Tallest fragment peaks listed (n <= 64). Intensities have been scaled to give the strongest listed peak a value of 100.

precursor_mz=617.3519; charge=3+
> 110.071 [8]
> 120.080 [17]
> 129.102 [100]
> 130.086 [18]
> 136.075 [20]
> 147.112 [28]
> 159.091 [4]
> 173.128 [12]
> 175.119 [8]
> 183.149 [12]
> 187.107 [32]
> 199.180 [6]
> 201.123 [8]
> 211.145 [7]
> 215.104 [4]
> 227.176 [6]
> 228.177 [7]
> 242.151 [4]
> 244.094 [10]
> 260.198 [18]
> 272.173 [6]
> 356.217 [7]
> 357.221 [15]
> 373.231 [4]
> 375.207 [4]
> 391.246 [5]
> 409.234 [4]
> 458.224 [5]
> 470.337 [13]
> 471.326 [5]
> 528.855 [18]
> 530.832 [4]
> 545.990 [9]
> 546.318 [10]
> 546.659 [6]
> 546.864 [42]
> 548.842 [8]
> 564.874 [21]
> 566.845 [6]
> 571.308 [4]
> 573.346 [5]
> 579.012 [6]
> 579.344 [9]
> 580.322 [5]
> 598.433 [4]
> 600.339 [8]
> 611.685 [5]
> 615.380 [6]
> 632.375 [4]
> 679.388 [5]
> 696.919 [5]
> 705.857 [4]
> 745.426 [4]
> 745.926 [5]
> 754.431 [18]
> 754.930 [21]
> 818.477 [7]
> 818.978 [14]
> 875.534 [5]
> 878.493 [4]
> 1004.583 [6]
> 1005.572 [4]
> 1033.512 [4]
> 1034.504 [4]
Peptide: DVKDLFKENYKPLLK, probability 0.99
Share of listed intensity explained: 56%
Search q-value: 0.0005
Source protein: LINE-1 retrotransposable element ORF2 protein (O00370)
Observed mass: 1849.034 Da
Fragment assignments:
mz,ion
129.102,y1-H2O+
187.107,a2+
147.112,y1+
754.930,y12++ iso1
136.075,Y immonium
130.086,y1-NH3+
260.198,y2+
754.431,y12++
120.080,F immonium
818.978,y13++ iso1
470.337,y4+
545.990,y13+++
579.344,y14+++ iso1
818.477,y13++
566.845,y9++
1004.583,y8+
579.012,y14+++
611.685,prec-NH3+++
458.224,b4+
696.919,y11++
875.534,y7+
745.926,y12-NH3++
745.426,y12-H2O++
598.433,y5+
571.308,b5+
215.104,b2+

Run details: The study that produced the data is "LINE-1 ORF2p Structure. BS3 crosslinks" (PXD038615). The origin of the sample is Homo sapiens. Conditions of this sample: material: purified full-length ORF2p protein; treatment: BS3 cross-linker. Protein digestion was performed with trypsin. The peptide ions were fragmented by HCD; the mass spectrometer was Orbitrap Exploris 480.